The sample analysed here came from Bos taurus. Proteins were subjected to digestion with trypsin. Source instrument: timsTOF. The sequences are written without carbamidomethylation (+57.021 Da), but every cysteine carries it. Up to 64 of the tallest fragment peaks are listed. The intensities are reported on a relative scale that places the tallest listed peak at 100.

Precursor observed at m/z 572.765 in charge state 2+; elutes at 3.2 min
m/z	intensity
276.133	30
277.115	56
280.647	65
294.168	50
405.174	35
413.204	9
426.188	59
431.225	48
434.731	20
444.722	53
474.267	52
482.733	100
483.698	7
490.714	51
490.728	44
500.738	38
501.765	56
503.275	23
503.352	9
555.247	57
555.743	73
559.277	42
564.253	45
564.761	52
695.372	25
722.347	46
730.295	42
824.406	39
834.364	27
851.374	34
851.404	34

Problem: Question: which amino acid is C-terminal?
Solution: F, phenylalanine.

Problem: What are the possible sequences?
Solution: RHHAGYEQF, near certain

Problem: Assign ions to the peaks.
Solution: 276.133 is y2-H2O; 277.115 is y2-NH3; 294.168 is b2; 405.174 is y3-H2O; 426.188 is y7²⁺; 431.225 is b3; 559.277 is b5; 564.253 is precursor-NH3²⁺; 722.347 is b6; 834.364 is b7-NH3; 851.374 is y7; 851.404 is b7

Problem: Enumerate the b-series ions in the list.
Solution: b2, b3, b5, b6 and b7.

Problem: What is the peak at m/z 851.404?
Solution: mz=851.404; ion=b7; description=the first 7 residues (RHHAGYE), charge 1+

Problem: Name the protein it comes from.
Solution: Lysosome-associated membrane glycoprotein 2 (LAMP2, G3MXJ5), residues 486 to 494.

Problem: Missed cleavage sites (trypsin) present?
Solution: 1, namely after R1.